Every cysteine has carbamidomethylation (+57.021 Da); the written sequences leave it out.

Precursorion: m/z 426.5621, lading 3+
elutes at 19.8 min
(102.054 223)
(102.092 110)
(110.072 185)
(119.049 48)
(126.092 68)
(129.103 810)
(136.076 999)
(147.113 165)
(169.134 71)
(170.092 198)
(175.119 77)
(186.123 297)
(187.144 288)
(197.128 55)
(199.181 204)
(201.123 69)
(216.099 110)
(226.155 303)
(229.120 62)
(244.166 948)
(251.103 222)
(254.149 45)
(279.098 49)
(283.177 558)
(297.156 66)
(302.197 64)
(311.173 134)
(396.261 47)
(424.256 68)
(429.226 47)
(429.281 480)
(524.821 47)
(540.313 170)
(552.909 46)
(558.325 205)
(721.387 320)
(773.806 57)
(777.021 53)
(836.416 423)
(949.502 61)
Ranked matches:
* GGTLIDYEGKPK - 0.99
Mods: none
Molecular formula: C57H92N14O19
Calculated monoisotopic mass: 1276.6663 Da
Matched intensity: 79%
Cleavages seen: 8 of 11
Protein: UTP--glucose-1-phosphate uridylyltransferase (ACA1_036900, L8H358)
Precursor neutral mass: 1276.664 Da
Fragment ions:
m/z 102.054: E immonium
m/z 129.103: y1-H2O
m/z 136.076: Y immonium
m/z 147.113: y1
m/z 186.123: int. GK
m/z 201.123: int. ID-CO
m/z 216.099: b3
m/z 226.155: y2-H2O
m/z 229.120: int. ID
m/z 244.166: y2
m/z 251.103: int. DY-CO
m/z 279.098: int. DY
m/z 283.177: int. GKP
m/z 311.173: b4-H2O
m/z 424.256: b5-H2O
m/z 429.281: y4
m/z 540.313: y5-H2O
m/z 558.325: y5
m/z 721.387: y6
m/z 836.416: y7
m/z 949.502: y8

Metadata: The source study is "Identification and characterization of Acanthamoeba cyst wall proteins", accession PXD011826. The sample material stems from Acanthamoeba castellanii str. Neff. Sample details: strain: Neff; material: purified mature cyst walls. Digested with trypsin.